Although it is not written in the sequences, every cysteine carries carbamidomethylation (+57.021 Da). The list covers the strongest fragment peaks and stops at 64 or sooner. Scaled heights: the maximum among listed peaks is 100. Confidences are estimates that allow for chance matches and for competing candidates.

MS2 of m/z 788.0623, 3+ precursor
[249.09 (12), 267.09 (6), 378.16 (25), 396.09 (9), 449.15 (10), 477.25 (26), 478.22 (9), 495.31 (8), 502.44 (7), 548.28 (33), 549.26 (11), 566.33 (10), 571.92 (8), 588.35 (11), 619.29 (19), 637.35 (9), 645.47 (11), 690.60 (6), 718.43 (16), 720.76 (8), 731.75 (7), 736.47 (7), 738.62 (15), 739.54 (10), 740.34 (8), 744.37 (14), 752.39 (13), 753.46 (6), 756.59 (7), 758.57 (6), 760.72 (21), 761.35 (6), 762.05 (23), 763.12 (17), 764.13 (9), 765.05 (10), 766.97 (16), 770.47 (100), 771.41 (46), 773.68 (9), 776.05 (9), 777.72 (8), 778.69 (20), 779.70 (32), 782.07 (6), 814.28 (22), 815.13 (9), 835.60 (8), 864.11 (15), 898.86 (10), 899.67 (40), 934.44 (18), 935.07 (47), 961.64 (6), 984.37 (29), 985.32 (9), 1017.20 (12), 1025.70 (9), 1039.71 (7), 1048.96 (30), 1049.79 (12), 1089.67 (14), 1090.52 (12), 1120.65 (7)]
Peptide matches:
  EHEVAAVVSTHIGAGMQHTIM[Oxidation]K: moderate
  EHEVAAVVSTHIGAGM[Oxidation]QHTIMK: very weak
Same sequence; the site is what is uncertain.
Measured neutral mass: 2361.165 Da
Assigned peaks (best match):
249.09: b2-H2O+
267.09: b2+
378.16: b3-H2O+
396.09: b3+
477.25: b4-H2O+
478.22: b4-H2O+ 13C
495.31: b4+
548.28: b5-H2O+
549.26: b5-H2O+ 13C
566.33: b5+
571.92: b11-H2O++
619.29: b6-H2O+ or b18+++
637.35: b6+ or b12++
645.47: y5+
690.60: b20+++
718.43: b7-H2O+
720.76: y13++ or b15-H2O++
736.47: b7+
782.07: precursor-H2O+++
814.28: y15++
835.60: b8+
898.86: y17++
934.44: y18++
961.64: y8+
984.37: y19++
1039.71: y20-H2O++
1048.96: y20++
1089.67: y10+
1090.52: y10+ 13C

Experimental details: This one is from Cutibacterium granulosum DSM 20700. The protease used was trypsin. Fragmentation was carried out by CID, with Orbitrap Fusion Lumos as the instrument. MS2 resolution: low (0.5 m/z tolerance).